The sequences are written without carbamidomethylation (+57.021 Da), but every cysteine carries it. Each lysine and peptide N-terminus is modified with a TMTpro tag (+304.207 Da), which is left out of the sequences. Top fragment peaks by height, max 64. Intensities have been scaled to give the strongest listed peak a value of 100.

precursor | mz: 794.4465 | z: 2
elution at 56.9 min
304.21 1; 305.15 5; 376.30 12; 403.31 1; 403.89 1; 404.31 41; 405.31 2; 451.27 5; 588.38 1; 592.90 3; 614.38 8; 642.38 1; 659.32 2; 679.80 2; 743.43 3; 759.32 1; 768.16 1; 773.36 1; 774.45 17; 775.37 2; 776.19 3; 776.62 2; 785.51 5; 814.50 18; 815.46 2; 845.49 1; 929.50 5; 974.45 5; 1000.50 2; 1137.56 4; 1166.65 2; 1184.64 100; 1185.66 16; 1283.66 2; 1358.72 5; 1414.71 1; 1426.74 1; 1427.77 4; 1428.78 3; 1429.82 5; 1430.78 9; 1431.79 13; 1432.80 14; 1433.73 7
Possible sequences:
1. VPSADAEYK (secure, 99%)
Error: -1.1 ppm | Explained intensity: 75% | Protein match: Peptidase S8/S53 domain-containing protein (KY5_5080, A0A291QEW0)
Ion assignments:
ion	m/z
a1	376.30
b1	404.31
b1 isotope	405.31
y1	451.27
b3	588.38
y8^2	592.90
y2	614.38
b4	659.32
y3	743.43
b5	774.45
b5 isotope	775.37
precursor-H2O^2	785.51
y4	814.50
y4 isotope	815.46
b6	845.49
y5	929.50
b7	974.45
y6	1000.50
b8	1137.56
y8-H2O	1166.65
y8	1184.64
y8 isotope	1185.66

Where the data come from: Taxon: Streptomyces formicae. Recorded for this sample: material: whole-cell biomass; medium: SFM agar; time: 5 days growth. Protease for the digest: trypsin. Acquired on Orbitrap Eclipse with CID. Fragments were measured at unit resolution, so match them within 0.5 m/z.